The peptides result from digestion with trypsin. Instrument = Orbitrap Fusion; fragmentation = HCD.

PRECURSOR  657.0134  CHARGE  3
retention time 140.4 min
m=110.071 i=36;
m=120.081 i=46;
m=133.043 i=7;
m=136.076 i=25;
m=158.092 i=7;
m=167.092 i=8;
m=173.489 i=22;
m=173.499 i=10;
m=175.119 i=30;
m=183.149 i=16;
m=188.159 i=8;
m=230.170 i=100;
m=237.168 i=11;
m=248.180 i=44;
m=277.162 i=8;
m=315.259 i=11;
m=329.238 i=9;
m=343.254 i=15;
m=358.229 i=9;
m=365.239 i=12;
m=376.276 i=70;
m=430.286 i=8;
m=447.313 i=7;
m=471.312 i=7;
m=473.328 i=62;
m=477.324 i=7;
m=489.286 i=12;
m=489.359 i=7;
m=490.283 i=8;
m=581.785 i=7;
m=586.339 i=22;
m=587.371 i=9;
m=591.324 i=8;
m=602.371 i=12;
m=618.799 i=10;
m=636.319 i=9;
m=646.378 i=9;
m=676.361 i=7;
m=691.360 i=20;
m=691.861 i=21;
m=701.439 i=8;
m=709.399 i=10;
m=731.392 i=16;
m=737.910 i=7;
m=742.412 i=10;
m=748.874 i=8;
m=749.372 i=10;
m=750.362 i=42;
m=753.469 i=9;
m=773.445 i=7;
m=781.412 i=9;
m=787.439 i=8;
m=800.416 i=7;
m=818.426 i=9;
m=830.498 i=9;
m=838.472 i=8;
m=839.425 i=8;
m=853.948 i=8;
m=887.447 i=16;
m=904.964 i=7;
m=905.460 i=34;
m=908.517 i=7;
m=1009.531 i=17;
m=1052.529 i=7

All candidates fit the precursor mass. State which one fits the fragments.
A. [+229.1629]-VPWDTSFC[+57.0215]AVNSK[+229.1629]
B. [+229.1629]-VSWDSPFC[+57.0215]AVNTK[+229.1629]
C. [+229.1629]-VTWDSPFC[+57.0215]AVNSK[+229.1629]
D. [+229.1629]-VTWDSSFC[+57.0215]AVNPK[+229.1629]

D - [+229.1629]-VTWDSSFC[+57.0215]AVNPK[+229.1629]. The b and y ion matches total 2 for A, 3 for B, 5 for C and 10 for D.

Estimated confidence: high, 99%
Explained peaks:
y1	376.276
y2	473.328
y2²⁺	237.168
y3	587.371
b1	329.238
b2	430.286
b4	731.392
b5	818.426
b6	905.460
b7	1052.529
b5-H2O	800.416
b6-H2O	887.447
imm. F	120.081
imm. C(cam)	133.043
cleaved tag	230.170